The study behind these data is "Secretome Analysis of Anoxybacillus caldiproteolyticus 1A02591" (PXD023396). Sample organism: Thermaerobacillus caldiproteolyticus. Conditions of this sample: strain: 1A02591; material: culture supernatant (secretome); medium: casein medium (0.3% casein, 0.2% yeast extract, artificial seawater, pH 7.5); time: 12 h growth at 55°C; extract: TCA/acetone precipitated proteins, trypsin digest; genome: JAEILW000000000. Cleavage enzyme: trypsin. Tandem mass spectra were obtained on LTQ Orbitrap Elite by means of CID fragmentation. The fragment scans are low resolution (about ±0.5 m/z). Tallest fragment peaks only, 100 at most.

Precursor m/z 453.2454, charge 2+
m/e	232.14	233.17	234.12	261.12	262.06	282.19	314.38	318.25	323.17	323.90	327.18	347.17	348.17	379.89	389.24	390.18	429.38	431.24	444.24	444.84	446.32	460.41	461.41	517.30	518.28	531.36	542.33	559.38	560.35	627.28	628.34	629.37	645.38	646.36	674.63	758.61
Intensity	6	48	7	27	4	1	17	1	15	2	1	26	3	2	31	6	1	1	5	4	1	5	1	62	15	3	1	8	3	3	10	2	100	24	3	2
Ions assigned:
mz,ion
232.14,y(2)
347.17,y(3)
460.41,y(4)
517.30,y(5)
645.38,y(6)
323.17,y(6) 2+
261.12,b(2)
389.24,b(3)
559.38,b(5)
627.28,y(6)-H2O
628.34,y(6)-NH3
233.17,a(2)
531.36,a(5)
444.24,prec-H2O 2+
390.18,b(3) isotope
461.41,y(4) isotope
518.28,y(5) isotope
560.35,b(5) isotope
629.37,y(6)-NH3 isotope
646.36,y(6) isotope
Assignment: FIQGLN(deam)GR - firm, 99%
Chemical formula: C40H64N12O12; Theoretical neutral mass: 904.4767 Da; Mass error: -0.5 ppm; Backbone bonds with an ion: 5 of 7; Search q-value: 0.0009; Source protein: Leucine dehydrogenase (HNR31_000140, A0A7V9Z3N7); Protein positions: 102-109; Protein's organism: Thermaerobacillus caldiproteolyticus; Order not shown by the fragments: F1-I2, G7-R8